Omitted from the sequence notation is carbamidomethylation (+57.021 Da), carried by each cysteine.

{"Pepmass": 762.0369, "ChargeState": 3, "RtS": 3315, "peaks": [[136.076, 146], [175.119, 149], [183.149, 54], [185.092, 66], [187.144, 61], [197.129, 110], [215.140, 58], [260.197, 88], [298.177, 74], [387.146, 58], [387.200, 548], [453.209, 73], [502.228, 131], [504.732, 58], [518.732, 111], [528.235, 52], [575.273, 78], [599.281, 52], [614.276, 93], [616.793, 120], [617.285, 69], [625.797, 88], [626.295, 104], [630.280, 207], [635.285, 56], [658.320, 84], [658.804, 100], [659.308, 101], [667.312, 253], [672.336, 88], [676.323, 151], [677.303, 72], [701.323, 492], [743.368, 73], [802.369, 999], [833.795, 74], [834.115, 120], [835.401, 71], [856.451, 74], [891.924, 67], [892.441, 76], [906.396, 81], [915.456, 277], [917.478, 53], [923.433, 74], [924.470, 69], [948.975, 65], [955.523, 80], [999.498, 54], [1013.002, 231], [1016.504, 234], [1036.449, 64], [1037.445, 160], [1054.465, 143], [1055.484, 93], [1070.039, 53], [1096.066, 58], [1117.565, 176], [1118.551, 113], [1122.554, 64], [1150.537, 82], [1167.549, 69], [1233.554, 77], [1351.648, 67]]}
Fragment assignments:
m/z 802.37: y7
m/z 387.20: y3
m/z 701.32: y6
m/z 915.46: y8
m/z 1016.50: y9
m/z 630.28: y5
m/z 1117.57: y10
m/z 1037.45: b10-NH3
m/z 676.32: b13-H2O++
m/z 175.12: y1
m/z 1054.47: b10
m/z 502.23: y4
m/z 518.73: b10-H2O++
m/z 197.13: int. LT-H2O
m/z 626.30: b12-NH3++
m/z 1055.48: b20++
m/z 672.34: y12-H2O++
m/z 625.80: b12-H2O++
m/z 1150.54: b11-NH3
m/z 906.40: b9-NH3
m/z 575.27: b11-H2O++
m/z 923.43: b9
m/z 453.21: b9-H2O++
m/z 1167.55: b11
m/z 1351.65: b13-H2O
m/z 1036.45: b10-H2O
m/z 187.14: int. LT-CO
m/z 215.14: int. LT
Candidate: QEEGLHAGTMLTTLTAQDPDR - 99%
Mods: none
Molecular formula: C94H154N28O36S
Calculated mass: 2283.0801 Da
Matched intensity: 62%
Backbone bonds with an ion: 11 of 20
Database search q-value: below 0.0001
Taxon: Mus musculus
Order not shown by the fragments: Q1-T9, P19-D20

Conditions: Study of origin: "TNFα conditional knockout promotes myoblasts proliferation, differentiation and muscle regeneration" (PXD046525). Taxon: Mus musculus. Conditions of this sample: material: primary myoblasts; genotype: floxed control (Tnf flox); time: 2 days differentiation; extract: cytoplasmic protein fraction. Cleaved with trypsin. Spectra were recorded on Orbitrap Exploris 480 using HCD fragmentation.